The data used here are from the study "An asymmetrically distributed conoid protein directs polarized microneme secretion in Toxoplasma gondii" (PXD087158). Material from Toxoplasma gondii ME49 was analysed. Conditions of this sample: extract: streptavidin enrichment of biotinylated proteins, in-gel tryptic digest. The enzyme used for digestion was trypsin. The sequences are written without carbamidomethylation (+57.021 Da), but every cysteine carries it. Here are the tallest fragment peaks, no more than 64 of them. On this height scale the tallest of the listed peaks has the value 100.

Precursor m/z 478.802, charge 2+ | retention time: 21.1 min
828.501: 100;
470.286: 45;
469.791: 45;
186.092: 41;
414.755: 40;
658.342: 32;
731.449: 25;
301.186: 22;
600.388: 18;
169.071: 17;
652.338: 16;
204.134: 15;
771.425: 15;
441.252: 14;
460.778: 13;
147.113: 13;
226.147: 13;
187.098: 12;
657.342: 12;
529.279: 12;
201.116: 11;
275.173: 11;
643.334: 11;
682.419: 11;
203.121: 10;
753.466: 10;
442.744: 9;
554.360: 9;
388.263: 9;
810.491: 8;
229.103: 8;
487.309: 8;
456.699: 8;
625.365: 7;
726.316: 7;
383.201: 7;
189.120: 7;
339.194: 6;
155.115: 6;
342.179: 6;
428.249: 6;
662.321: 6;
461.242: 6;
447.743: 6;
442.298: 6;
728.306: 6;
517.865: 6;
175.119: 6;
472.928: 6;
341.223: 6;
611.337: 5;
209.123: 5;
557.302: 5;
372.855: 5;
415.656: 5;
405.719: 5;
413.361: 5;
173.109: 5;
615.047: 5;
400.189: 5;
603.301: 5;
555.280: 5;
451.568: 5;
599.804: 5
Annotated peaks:
147.113  y1+
204.134  y2+
275.173  y3+
414.755  y8++
441.252  internal PMIV
469.791  p-H2O++
731.449  y7+
753.466  b7+
810.491  b8+
828.501  y8+
Candidates, best first:
- KPMIVLAGK, 0.99
Mods: none
Elemental formula: C44H81N11O10S
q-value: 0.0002
From protein: aconitate hydratase (TGME49_226730, A0A125YJV5)
Position in protein: 923-931